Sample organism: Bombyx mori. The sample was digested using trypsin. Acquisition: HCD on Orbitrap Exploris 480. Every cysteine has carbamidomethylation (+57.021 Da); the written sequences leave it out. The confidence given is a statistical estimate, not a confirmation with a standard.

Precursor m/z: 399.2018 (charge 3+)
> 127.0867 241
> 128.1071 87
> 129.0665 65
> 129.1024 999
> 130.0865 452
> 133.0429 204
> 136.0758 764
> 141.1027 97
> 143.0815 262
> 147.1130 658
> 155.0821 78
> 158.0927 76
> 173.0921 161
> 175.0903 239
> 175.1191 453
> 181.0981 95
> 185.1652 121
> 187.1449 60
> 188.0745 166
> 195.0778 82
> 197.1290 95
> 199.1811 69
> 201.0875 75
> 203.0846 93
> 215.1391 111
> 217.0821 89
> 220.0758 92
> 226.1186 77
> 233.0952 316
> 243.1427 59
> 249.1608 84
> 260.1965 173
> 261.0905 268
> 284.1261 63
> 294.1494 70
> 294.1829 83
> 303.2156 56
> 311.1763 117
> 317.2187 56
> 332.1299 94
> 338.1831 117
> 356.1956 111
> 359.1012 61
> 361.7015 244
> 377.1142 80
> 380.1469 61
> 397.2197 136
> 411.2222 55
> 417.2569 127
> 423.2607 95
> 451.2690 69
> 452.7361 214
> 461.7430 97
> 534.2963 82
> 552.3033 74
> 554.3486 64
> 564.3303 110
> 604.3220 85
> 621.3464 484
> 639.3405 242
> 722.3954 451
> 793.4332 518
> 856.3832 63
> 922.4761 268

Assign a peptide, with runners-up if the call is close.
AAMEATGFNKR
Probability: 99%

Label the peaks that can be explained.
175.12,y1
303.22,y2
417.26,y3
564.33,y4
621.35,y5
311.18,y5 2+
722.40,y6
361.70,y6 2+
793.43,y7
397.22,y7 2+
922.48,y8
461.74,y8 2+
143.08,b2
158.09,y1-NH3
604.32,y5-NH3
452.74,y8-H2O 2+
332.13,internal AME